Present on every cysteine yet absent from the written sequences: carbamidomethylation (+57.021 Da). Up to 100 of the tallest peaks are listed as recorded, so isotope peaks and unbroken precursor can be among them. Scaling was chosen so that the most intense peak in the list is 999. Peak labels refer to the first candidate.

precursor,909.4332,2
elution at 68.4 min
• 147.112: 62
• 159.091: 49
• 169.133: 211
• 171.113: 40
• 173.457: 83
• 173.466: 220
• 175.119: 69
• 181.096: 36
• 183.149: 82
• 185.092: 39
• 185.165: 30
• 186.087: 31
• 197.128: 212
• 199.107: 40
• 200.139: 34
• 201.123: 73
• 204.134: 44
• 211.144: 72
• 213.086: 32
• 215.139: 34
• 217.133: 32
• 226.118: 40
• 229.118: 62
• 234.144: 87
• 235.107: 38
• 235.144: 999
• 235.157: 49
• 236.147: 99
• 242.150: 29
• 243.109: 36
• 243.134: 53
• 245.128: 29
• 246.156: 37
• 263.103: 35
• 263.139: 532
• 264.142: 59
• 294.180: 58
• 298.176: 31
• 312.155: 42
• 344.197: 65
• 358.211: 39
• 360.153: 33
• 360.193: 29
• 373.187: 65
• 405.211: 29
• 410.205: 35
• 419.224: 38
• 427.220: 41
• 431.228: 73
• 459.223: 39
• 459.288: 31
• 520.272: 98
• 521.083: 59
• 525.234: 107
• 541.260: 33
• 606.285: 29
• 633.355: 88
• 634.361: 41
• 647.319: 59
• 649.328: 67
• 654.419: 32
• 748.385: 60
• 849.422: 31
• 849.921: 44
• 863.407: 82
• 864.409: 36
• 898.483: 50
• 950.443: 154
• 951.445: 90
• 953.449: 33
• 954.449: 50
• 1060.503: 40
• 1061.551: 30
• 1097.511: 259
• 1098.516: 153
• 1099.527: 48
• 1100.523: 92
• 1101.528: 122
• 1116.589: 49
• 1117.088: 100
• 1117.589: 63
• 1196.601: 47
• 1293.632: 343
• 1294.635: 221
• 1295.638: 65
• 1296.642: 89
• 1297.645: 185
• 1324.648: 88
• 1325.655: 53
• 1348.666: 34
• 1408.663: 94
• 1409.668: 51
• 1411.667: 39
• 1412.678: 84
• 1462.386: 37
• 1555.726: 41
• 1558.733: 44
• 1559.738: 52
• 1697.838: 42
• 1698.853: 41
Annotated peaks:
| m/z | ion |
|---|---|
| 147.11 | y1 +K |
| 234.14 | y2 +S |
| 419.22 | y4 +NA |
| 520.27 | y5 +T |
| 633.36 | y6 +L |
| 748.39 | y7 +D |
| 863.41 | y8 +D |
| 950.44 | y9 +S |
| 1097.51 | y10 +F |
| 1293.63 | y12 +PV |
| 647.32 | y12²⁺ |
| 1408.66 | y13 +D |
| 1555.73 | y14 +F |
| 263.14 | b2 +YV |
| 410.21 | b3 +F |
| 525.23 | b4 +D |
| 245.13 | b2-H2O |
| 235.14 | a2 |
| 169.13 | int. PV-CO |
| 185.09 | int. DP-CO |
| 186.09 | int. NA |
| 197.13 | int. PV |
| 201.12 | int. DL-CO |
| 213.09 | int. DP |
| 215.14 | int. LT |
| 229.12 | int. DL |
| 235.11 | int. FS |
| 263.10 | int. FD |
| 312.16 | int. DPV |
| 344.20 | int. PVF |
| 360.15 | int. FDP |
| 431.23 | int. PVFS |
| 459.22 | int. VFDP |
| 236.15 | a2+i |
| 264.14 | b2+i |
| 634.36 | y6+i |
| 864.41 | y8+i |
| 951.45 | y9+i |
| 1098.52 | y10+i |
| 1099.53 | y10+2i |
| 1294.64 | y12+i |
| 1295.64 | y12+2i |
| 1296.64 | y12+3i |
| 1409.67 | y13+i |
Likeliest peptide: YVFDPVFSDDLTNASK
ID confidence: 0.99
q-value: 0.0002
Measured neutral mass: 1816.852 Da
Residues whose order the peaks leave open: Y1-V2, P5-V6, N13-A14

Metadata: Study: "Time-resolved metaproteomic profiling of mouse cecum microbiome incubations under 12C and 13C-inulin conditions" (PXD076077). Protease for the digest: trypsin. Acquisition: HCD on Orbitrap Fusion.